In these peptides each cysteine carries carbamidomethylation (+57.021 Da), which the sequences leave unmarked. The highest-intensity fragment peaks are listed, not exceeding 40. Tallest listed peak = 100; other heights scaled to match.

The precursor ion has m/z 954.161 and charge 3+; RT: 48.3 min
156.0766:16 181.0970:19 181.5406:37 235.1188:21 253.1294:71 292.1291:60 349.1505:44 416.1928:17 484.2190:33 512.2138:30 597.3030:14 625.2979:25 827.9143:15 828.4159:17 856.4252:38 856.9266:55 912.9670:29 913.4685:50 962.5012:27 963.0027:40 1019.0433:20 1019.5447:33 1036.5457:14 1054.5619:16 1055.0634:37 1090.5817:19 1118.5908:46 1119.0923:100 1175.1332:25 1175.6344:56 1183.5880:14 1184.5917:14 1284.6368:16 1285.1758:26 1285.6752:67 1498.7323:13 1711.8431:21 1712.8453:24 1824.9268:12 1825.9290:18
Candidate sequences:
* YQGYIGAALVLGGVDVTGPHLYSIYPH | very high
Mods: none; Theoretical neutral mass: 2859.4596 Da; Explained intensity: 94%; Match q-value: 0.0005; Protein's organism: Homo sapiens; Observed mass: 2859.461 Da; Order not fixed by the main ion series: Y1-Q2, G6-A7, G13-V14, D15-V16, G18-I24
Assignments: y22(2+)+i at 1119.0923; y2 at 253.1294; y25(2+)+i at 1285.6752; b2 at 292.1291; y23(2+)+i at 1175.6344; y16(2+)+i at 856.9266; y17(2+)+i at 913.4685; y22(2+) at 1118.5908; b3 at 349.1505; y18(2+)+i at 963.0027; y16(2+) at 856.4252; y20(2+)+i at 1055.0634; y19(2+)+i at 1019.5447; a4 at 484.2190; b4 at 512.2138; y17(2+) at 912.9670; y18(2+) at 962.5012; y25(2+) at 1285.1758; b5 at 625.2979; y23(2+) at 1175.1332; y16+i at 1712.8453; y16 at 1711.8431; y2-H2O at 235.1188; y19(2+) at 1019.0433; y17+i at 1825.9290; y3 at 416.1928; y15(2+)+i at 828.4159; y1 at 156.0766; y20(2+) at 1054.5619; y11 at 1284.6368; y15(2+) at 827.9143; b10 at 1036.5457; y10+i at 1184.5917; a5 at 597.3030; y10 at 1183.5880; y13 at 1498.7323; y17 at 1824.9268

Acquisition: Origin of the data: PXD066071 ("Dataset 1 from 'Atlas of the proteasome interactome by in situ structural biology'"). Origin (species): Homo sapiens. Sample conditions: treatment: in situ SDA crosslinking with UV; fraction: SEC fraction 5. Enzyme: trypsin. Spectra were acquired on Orbitrap Eclipse.